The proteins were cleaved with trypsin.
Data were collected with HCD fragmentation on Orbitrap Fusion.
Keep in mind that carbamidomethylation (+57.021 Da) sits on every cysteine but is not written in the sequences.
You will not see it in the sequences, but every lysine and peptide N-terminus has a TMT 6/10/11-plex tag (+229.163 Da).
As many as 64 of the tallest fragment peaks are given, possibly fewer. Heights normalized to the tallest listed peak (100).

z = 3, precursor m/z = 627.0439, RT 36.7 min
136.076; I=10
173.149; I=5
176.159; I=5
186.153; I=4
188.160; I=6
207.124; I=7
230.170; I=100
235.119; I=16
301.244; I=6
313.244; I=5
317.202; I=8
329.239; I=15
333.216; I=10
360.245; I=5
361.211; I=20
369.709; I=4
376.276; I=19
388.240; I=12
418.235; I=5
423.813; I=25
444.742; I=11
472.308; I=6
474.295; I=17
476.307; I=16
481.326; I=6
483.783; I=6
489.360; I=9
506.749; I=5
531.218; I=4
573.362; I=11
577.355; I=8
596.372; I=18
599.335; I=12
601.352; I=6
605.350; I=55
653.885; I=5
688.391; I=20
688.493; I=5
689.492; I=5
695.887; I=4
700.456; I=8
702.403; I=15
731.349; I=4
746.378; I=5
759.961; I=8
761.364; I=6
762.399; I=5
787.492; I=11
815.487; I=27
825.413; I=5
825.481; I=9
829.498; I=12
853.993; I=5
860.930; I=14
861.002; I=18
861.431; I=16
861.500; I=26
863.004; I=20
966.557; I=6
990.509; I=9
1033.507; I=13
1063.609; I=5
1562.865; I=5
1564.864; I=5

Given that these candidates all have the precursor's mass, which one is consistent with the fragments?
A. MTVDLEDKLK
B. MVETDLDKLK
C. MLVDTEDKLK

The answer is C.

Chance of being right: 0.99
Marked peaks: 376.276 -> y1, 489.360 -> y2, 423.813 -> y3++, 481.326 -> y4++, 596.372 -> y6++, 653.885 -> y7++, 759.961 -> y9++, 361.211 -> b1, 474.295 -> b2, 573.362 -> b3, 688.391 -> b4, 1033.507 -> b7, 695.887 -> b8++, 333.216 -> a1, 230.170 -> cleaved tag